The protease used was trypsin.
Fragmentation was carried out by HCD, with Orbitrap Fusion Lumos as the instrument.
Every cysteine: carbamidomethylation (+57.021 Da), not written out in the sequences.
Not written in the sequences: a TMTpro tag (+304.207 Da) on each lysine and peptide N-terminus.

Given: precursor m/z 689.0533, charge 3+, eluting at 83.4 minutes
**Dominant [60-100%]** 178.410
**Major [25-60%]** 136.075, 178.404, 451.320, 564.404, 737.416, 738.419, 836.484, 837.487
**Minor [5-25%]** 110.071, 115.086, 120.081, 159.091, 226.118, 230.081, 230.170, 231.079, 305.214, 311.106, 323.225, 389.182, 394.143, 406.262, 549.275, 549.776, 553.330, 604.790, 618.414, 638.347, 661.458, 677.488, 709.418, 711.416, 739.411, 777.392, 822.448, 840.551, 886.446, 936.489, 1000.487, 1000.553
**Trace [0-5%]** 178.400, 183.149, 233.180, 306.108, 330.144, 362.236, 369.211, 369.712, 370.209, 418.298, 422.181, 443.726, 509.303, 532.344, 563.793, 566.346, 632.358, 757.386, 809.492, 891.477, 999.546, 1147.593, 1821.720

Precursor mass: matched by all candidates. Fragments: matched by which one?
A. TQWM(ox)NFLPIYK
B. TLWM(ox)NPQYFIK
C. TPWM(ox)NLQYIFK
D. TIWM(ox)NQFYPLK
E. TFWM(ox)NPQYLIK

E

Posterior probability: 0.99
Peak annotations:
120.08 → immonium F
136.08 → immonium Y
159.09 → immonium W
305.21 → tag ion
389.18 → int(PQY)
406.26 → b1
451.32 → y1
553.33 → b2
564.40 → y2
677.49 → y3
711.42 → a3
739.41 → b3
822.45 → b4-CH4SO
840.55 → y4
886.45 → b4
936.49 → b5-CH4SO
1000.49 → b5